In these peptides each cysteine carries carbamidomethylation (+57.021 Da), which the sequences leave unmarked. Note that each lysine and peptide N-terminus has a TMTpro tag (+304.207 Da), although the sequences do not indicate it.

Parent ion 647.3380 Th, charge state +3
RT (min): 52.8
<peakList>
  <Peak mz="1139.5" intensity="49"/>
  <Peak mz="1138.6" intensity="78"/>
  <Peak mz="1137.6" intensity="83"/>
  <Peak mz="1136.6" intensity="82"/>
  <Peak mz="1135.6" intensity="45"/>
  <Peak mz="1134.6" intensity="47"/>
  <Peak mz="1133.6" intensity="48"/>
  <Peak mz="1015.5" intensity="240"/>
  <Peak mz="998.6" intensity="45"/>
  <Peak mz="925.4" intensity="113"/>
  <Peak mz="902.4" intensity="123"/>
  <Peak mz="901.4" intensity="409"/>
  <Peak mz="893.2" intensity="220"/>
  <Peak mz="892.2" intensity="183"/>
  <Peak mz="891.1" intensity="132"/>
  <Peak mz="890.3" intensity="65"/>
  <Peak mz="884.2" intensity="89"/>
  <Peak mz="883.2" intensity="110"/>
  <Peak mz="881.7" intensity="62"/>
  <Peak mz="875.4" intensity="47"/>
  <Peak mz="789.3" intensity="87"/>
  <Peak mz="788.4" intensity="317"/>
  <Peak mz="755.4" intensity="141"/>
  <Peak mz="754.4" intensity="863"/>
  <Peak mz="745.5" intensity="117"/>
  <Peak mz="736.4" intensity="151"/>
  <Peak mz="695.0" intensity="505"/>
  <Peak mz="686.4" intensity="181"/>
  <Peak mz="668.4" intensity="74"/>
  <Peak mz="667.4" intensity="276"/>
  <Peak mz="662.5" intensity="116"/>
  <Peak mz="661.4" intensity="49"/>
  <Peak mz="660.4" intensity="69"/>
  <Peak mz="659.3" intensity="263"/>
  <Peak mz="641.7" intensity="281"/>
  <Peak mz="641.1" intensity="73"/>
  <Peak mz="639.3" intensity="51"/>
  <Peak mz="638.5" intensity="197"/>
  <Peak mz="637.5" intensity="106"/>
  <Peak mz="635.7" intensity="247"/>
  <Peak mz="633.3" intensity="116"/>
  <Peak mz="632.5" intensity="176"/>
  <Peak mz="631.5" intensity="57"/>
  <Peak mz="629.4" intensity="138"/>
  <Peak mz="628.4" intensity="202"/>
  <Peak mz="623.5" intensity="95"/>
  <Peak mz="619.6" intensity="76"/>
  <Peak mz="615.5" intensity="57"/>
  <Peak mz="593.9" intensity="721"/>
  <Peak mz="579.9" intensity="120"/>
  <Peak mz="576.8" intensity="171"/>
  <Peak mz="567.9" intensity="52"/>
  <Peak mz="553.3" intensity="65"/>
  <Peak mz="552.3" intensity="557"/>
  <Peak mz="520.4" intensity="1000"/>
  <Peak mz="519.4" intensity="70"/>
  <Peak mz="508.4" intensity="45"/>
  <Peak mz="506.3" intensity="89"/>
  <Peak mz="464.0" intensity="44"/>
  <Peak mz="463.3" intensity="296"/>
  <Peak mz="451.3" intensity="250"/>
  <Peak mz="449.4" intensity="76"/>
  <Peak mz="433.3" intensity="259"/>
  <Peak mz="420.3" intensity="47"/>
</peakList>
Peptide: QPEEHNFSDTK
Match confidence: 0.99
Other possibilities: none close
Elemental formula: C72[13C]14H132N18[15N]4O28
Precursor mass error: -0.6 ppm
Share of listed intensity explained: 68%
Protein: RPA-related protein RADX (RADX, Q6NSI4)
Species: Homo sapiens
Residues the ladder does not order: Q1-E3
Labelled peaks: 433.3 b(1) or y(1)-H2O; 451.3 y(1); 463.3 b(5) 2+; 508.4 y(6) 2+; 520.4 b(6) 2+; 552.3 y(2); 553.3 y(2) isotope; 567.9 y(7)-H2O 2+; 576.8 y(7) 2+; 593.9 b(7) 2+; 628.4 b(8)-H2O 2+; 632.5 y(8)-H2O 2+; 637.5 b(8) 2+; 659.3 b(3); 660.4 b(3) isotope; 667.4 y(3); 668.4 y(3) isotope; 695.0 b(9) 2+; 736.4 y(4)-H2O or b(10)-H2O 2+; 745.5 b(10) 2+ or y(10)-H2O 2+; 754.4 y(4); 755.4 y(4) isotope; 788.4 b(4); 789.3 b(4) isotope; 901.4 y(5); 902.4 y(5) isotope; 925.4 b(5); 1015.5 y(6)

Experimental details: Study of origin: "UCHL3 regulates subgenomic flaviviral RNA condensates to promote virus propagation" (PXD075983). The origin of the sample is Homo sapiens. Experimental condition: strain: HEK293; material: streptavidin pulldown of cell lysate; extract: biotinylated proteins (BASU proximity labelling, streptavidin enrichment); mixed conditions: ZIKV sfRNA-BoxB or control RNA motif, Zika virus or mock infection. The enzyme used for digestion was trypsin. Fragment spectra were generated by CID and measured on Q Exactive HF. Fragment m/z values are accurate only to about 0.5.